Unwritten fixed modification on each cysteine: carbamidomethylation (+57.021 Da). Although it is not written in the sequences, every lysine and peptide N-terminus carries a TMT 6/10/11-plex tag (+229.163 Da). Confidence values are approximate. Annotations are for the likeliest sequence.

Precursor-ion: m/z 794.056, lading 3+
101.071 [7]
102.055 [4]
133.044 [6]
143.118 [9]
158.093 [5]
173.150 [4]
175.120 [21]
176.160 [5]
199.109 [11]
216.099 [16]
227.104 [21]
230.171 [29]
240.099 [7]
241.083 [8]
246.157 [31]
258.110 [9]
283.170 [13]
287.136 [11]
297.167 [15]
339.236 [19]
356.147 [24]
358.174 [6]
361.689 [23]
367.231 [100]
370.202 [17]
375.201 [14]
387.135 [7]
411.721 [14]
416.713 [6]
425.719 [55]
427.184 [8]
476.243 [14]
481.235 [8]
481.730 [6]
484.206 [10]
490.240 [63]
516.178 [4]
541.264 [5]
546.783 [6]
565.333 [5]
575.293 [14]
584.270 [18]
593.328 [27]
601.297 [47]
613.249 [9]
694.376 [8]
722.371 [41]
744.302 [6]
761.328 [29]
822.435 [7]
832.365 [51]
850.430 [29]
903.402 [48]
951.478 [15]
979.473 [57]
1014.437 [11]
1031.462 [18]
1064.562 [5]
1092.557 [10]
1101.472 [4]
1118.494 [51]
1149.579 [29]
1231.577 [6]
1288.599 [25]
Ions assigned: 101.071 = imm. Q, 102.055 = imm. E, 133.044 = imm. C(cam), 158.093 = y1-NH3, 175.120 = y1, 199.109 = internal PE-CO, 216.099 = internal SQ, 227.104 = internal PE, 230.171 = whole tag, 240.099 = internal EQ-H2O, 246.157 = y2, 258.110 = internal EQ, 287.136 = internal SQA, 297.167 = b3²⁺, 339.236 = a1, 356.147 = internal PEE, 358.174 = y3-NH3, 361.689 = b4²⁺, 367.231 = b1, 375.201 = y3, 387.135 = internal CPE, 416.713 = b5-H2O²⁺, 425.719 = b5²⁺, 427.184 = internal PEEA, 481.235 = b6-H2O²⁺, 481.730 = b6-NH3²⁺, 484.206 = internal PEEQ, 490.240 = b6²⁺, 516.178 = internal CPEE, 546.783 = b7²⁺, 565.333 = a3, 575.293 = b8²⁺, 584.270 = y5-NH3, 593.328 = b3, 601.297 = y5, 613.249 = internal PEEQE, 694.376 = a4, 722.371 = b4, 744.302 = y6-NH3, 761.328 = y6, 822.435 = a5, 832.365 = y7, 850.430 = b5, 903.402 = y8, 951.478 = a6, 979.473 = b6, 1014.437 = y9-NH3, 1031.462 = y9, 1064.562 = a7, 1092.557 = b7, 1101.472 = y10-NH3, 1118.494 = y10, 1149.579 = b8, 1231.577 = y11, 1288.599 = y12
What it could be:
* HPEEQEIGISQAACPEEAR - confident
Mods: only the fixed ones; Elemental formula: C96[13C]4H159N28[15N]O36S; Cleavages seen: 16 of 18; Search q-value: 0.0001

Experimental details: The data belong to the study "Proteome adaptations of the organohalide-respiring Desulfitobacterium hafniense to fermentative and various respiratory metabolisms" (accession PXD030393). Sample species: Desulfitobacterium hafniense DCB-2. Recorded for this sample: strain: DCB-2; material: cells; extract: OFF-Gel peptide fraction; fraction: 01. Digestion enzyme: trypsin. Instrument: Orbitrap Fusion Lumos (fragmentation by HCD).